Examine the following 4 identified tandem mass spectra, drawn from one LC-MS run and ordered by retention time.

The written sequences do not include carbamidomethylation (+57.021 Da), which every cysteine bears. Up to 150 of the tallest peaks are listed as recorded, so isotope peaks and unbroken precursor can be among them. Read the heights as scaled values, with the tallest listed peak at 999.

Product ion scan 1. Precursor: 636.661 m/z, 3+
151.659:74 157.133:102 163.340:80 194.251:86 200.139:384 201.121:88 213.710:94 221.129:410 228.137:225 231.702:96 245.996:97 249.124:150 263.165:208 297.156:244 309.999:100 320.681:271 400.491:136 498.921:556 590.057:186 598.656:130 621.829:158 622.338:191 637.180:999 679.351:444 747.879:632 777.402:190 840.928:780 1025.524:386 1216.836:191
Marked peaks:
263.165  y(4)²⁺
320.681  y(5)²⁺
621.829  y(11)²⁺
679.351  y(12)²⁺
747.879  y(13)²⁺
840.928  y(15)²⁺
228.137  b(2)
1025.524  b(9)
622.338  y(5)-H2O
297.156  b(3)-H2O
200.139  a(2)
Ranking:
1. NLSVHDVFLAGN(+0.98)DRPPR 90%
Modifications: deamidation on N12; Theoretical neutral mass: 1906.9650 Da; Explained intensity: 51%; Protein match: Protein OXIDATIVE STRESS 3 LIKE 3 (O3L3, Q29PZ2)

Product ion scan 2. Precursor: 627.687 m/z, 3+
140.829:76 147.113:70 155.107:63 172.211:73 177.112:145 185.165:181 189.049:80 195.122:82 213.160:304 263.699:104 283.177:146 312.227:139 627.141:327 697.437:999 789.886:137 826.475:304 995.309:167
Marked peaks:
697.437  y(6)
826.475  y(7)
213.160  b(2)
312.227  b(3)
185.165  a(2)
Ranking:
1. LVVINQNCIEPLQALR as its M+1 isotope 90%
Modifications: only the fixed ones; Theoretical neutral mass: 1879.0350 Da; Explained intensity: 57%

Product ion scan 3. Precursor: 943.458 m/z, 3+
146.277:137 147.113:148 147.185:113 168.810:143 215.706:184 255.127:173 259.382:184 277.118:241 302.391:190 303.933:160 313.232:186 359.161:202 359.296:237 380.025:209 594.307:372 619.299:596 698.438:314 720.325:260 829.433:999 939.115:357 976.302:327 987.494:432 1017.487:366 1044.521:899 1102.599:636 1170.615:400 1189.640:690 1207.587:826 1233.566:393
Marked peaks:
619.299  y(5)
829.433  y(7)
987.494  y(9)
1044.521  y(10)
1207.587  y(11)
277.118  b(2)
720.325  b(6)
1017.487  b(9)
1233.566  b(11)
Ranking:
1. EFRESAPSLDTICLYGGTPIGQQMR as its M+2 isotope 90%
Modifications: only the fixed ones; Theoretical neutral mass: 2825.3476 Da; Explained intensity: 48%

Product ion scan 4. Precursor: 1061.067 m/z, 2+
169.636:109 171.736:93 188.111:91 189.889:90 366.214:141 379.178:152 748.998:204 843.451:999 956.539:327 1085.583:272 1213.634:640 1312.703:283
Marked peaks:
843.451  y(7)
956.539  y(8)
1085.583  y(9)
1213.634  y(10)
1312.703  y(11)
Ranking:
1. YAFALELVQELPESIELR as its M+1 isotope 90%
Modifications: none; Theoretical neutral mass: 2119.1201 Da; Explained intensity: 74%

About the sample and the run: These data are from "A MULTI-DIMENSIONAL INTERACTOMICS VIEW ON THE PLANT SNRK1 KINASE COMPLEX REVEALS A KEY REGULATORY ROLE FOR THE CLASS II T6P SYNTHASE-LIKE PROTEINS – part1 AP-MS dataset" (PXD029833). The analysed material came from Arabidopsis thaliana. The peptides result from digestion with trypsin.